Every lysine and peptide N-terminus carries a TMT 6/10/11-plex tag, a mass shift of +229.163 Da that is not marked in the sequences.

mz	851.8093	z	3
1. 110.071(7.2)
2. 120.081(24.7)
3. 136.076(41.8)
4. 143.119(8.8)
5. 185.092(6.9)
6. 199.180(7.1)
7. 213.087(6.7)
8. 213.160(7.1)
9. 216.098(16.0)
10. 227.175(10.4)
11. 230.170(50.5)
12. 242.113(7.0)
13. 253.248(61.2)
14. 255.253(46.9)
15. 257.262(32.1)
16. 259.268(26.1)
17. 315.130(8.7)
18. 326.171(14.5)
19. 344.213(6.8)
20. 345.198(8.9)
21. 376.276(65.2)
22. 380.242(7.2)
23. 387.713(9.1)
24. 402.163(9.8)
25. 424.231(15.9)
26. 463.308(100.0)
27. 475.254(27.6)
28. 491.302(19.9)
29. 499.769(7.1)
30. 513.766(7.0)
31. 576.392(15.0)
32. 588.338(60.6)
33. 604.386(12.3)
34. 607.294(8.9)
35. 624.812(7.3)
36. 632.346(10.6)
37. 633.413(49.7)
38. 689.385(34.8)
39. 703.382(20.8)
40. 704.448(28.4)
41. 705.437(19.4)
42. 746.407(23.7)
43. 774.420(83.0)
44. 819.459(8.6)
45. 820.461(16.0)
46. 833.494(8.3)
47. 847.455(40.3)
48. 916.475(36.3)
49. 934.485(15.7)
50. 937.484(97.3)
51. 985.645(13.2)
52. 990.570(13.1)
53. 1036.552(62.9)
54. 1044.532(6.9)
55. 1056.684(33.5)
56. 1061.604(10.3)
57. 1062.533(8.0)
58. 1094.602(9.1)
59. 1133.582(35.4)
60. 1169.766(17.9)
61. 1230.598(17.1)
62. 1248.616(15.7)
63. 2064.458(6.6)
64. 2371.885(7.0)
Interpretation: TVSDAAYVLETIAGIDTLDK
Chance of being right: 0.99
Formula: C108[13C]8H191N23[15N]2O38
Calculated monoisotopic mass: 2552.3991 Da
Precursor mass error: +2.7 ppm
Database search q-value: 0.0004
Protein: Amidase domain-containing protein (KIW84_071938, A0A9D4VKD1)
Measured neutral mass: 2552.406 Da
Order not fixed by the main ion series: T1-D4, L9-I12, G14-I15
Labelled peaks: 136.076: immonium Y, 230.170: intact tag, 344.213: y4-H2O++, 376.276: y1+, 491.302: y2+, 604.386: y3+, 632.346: b4+, 703.382: b5+, 705.437: y4+, 774.420: b6+, 820.461: y5+, 937.484: b7+, 990.570: y7+, 1036.552: b8+, 1061.604: y8+

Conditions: Biological source: Lathyrus oleraceus subsp. oleraceus. Sample details: material: seed protein isolate. Peptides were generated by digestion with trypsin. Instrument for these spectra: Q Exactive.